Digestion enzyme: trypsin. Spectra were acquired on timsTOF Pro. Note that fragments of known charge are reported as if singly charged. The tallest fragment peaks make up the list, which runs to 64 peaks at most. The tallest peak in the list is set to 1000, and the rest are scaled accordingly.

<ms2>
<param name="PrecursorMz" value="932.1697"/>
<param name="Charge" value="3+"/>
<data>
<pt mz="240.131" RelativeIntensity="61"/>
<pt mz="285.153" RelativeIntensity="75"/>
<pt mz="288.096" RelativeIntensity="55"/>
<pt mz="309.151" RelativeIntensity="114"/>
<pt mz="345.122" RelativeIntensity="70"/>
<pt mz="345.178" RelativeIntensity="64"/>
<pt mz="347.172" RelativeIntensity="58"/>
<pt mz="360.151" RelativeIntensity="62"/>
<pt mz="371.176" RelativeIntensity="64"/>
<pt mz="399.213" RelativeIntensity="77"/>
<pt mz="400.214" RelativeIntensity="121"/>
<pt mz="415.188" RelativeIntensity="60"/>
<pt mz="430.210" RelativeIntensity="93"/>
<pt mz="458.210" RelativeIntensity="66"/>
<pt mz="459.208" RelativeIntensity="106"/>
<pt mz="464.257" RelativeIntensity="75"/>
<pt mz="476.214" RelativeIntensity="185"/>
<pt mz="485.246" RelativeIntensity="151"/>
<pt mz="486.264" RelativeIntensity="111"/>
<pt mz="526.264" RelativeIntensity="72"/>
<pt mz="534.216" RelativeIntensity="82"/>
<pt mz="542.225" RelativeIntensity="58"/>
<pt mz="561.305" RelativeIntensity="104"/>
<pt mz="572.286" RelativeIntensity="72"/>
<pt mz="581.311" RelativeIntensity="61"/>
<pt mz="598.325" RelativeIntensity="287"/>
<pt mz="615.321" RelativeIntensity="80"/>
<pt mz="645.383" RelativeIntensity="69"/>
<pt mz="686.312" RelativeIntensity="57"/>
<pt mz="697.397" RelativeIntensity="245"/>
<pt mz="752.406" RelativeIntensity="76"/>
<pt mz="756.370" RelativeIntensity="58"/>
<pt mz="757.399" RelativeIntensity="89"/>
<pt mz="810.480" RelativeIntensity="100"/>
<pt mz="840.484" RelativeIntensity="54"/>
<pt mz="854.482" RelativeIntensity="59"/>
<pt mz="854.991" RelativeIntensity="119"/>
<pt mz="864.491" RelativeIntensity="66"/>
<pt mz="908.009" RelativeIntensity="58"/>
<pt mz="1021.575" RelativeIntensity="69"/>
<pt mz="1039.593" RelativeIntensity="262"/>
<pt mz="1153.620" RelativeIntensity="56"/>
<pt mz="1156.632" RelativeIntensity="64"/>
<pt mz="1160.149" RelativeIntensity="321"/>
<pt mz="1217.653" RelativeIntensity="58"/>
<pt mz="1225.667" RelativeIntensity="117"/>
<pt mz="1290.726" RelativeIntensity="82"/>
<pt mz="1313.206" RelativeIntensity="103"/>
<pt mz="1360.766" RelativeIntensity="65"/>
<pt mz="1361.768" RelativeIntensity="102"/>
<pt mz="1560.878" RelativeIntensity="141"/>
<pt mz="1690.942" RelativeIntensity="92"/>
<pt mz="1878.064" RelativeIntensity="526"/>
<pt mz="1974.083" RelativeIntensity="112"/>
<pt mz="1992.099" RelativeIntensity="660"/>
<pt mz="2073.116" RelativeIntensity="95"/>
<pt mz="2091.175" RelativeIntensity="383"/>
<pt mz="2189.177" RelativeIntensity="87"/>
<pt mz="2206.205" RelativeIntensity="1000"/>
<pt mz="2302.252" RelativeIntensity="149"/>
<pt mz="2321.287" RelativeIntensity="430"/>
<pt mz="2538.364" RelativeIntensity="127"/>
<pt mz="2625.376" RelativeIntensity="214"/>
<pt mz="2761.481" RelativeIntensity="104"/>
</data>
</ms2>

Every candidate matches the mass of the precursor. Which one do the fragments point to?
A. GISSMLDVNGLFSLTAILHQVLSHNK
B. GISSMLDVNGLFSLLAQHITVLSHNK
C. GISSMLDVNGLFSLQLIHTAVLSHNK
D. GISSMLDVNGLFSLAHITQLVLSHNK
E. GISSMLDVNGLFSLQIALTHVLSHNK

GISSMLDVNGLFSLAHITQLVLSHNK, candidate D.

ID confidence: confident, 99%
Fragment matches: 240.131 [b3-H2O], 345.178 [b4], 458.210 [b5-H2O], 476.214 [b5], 485.246 [y4], 581.311 [y5-NH3], 598.325 [y5], 645.383 [y11^2+], 686.312 [b7-H2O], 697.397 [y6], 810.480 [y7], 854.482 [y15^2+], 854.991 [y15^2+ M+1], 1021.575 [y9-H2O], 1039.593 [y9], 1160.149 [y21^2+], 1225.667 [y22^2+], 1360.766 [y12], 1361.768 [y12 M+1], 1560.878 [y14], 1690.942 [y15-NH3], 1878.064 [y17], 1974.083 [y18-H2O], 1992.099 [y18], 2091.175 [y19], 2189.177 [y20-NH3], 2206.205 [y20], 2302.252 [y21-NH3]